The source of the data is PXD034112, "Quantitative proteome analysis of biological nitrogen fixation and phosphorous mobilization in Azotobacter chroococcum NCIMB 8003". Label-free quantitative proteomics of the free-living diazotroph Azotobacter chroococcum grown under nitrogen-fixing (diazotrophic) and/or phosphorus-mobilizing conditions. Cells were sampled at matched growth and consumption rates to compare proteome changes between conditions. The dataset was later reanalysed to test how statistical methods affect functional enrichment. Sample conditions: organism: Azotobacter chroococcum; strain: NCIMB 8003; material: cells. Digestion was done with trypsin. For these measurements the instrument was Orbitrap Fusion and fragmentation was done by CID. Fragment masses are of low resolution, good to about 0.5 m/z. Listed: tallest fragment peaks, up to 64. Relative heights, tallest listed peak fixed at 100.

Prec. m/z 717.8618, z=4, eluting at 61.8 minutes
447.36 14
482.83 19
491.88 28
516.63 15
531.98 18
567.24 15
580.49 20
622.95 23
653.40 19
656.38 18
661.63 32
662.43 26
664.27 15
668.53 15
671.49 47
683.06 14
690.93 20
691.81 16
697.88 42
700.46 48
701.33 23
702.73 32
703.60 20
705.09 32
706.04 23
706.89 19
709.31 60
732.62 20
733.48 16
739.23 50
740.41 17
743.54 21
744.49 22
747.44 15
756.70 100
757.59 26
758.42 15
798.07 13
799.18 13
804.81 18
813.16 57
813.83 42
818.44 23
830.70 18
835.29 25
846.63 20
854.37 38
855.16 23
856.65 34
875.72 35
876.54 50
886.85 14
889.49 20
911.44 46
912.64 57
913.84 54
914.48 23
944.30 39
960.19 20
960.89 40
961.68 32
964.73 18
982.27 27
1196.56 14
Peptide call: ANKDLLDHGTLYVAIFDAGDGN[Deamidated]ADHPK
How sure: 90%
Modified residues: deamidation on N22
Formula: C126H190N34O43
Monoisotopic mass: 2867.3726 Da
Precursor error: +15.8 ppm
Bond coverage: 11 of 26
Neutral mass: 2867.418 Da
Residues the ladder does not order: A1-D7, H8-G9, T10-Y12, V13-A14, F16-D17, G21-N22, A23-H25, P26-K27
Peak annotations:
- 756.70: b14++
- 813.16: b15++
- 739.23: y7
- 700.46: y20+++
- 671.49: b12++
- 911.44: y9
- 944.30: b17++
- 854.37: y8
- 875.72: b25+++
- 491.88: y10++
- 982.27: y10
- 622.95: y12++
- 482.83: b9++
- 740.41: y7 isotope
- 567.24: y5
- 664.27: y6-H2O